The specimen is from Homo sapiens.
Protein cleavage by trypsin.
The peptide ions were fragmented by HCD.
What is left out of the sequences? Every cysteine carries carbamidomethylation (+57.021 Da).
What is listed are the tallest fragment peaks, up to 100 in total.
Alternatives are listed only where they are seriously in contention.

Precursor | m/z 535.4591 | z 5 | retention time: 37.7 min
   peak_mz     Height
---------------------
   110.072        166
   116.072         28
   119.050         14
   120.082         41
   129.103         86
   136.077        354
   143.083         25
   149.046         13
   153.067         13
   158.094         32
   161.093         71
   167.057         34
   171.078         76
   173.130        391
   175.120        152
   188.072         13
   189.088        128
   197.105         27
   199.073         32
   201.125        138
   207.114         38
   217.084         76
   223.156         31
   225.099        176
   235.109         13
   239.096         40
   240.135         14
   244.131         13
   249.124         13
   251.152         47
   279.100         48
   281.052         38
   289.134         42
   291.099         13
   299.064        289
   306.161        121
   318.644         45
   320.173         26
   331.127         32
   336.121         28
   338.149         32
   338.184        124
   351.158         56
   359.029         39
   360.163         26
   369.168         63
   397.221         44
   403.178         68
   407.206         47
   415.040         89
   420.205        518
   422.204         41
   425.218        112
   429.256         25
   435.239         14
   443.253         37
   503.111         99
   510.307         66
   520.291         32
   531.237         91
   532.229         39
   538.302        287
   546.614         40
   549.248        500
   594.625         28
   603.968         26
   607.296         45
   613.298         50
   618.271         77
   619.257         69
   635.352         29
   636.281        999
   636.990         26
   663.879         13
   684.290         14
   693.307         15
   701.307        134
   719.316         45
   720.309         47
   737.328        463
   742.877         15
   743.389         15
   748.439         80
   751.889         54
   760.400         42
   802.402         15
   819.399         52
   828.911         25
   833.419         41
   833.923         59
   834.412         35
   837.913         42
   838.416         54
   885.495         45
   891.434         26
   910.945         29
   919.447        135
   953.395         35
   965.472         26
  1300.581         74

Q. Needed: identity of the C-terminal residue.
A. That is arginine (R).

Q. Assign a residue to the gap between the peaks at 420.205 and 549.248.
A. The spacing of 129.043 matches glutamate (E), whose residue mass is 129.043.

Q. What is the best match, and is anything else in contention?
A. SLSHLPLHSSKEDAYDGVTSENMR, 98%

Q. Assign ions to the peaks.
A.
  110.072 imm H
  136.077 imm Y
  158.094 y1-NH3
  161.093 int TS-CO
  171.078 int TS-H2O
  173.130 a2
  175.120 y1
  189.088 int TS
  197.105 int SH-CO
  199.073 int SE-H2O
  201.125 b2
  207.114 int AY-CO
  217.084 int SE
  223.156 int HL-CO
  225.099 int SH
  235.109 int AY
  251.152 int HL
  279.100 int YD
  289.134 y2-NH3
  306.161 y2
  318.644 y5 2+
  320.173 int LSH-H2O
  331.127 int SEN
  336.121 int YDG
  338.184 int LSH
  360.163 y6-H2O 2+
  369.168 y6 2+
  397.221 a4
  403.178 y3-NH3
  407.206 b4-H2O
  420.205 y3
  425.218 b4
  435.239 int SHLP
  443.253 b8 2+
  510.307 a5
  520.291 b5-H2O
  531.237 y4-H2O
  538.302 b5
  549.248 y4
  613.298 b17 3+
  618.271 y5-H2O
  619.257 y5-NH3
  635.352 b6
  636.281 y5
  719.316 y6-H2O
  720.309 y6-NH3
  737.328 y6
  742.877 b14-H2O 2+
  748.439 b7
  751.889 b14 2+
  833.419 b15 2+
  833.923 b15 2+ isotope
  885.495 b8
  919.447 b17 2+

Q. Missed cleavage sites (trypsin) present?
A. Cleavage was missed after K11, for a total of 1.

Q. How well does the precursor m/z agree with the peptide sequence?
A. By calculation the m/z is 535.4573, which means an error of +3.4 ppm.

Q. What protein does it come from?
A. Transmembrane protein 106B (TMEM106B, Q9NUM4), residues 4 to 27.

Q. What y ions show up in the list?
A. y1, y2, y3, y4, y5 and y6.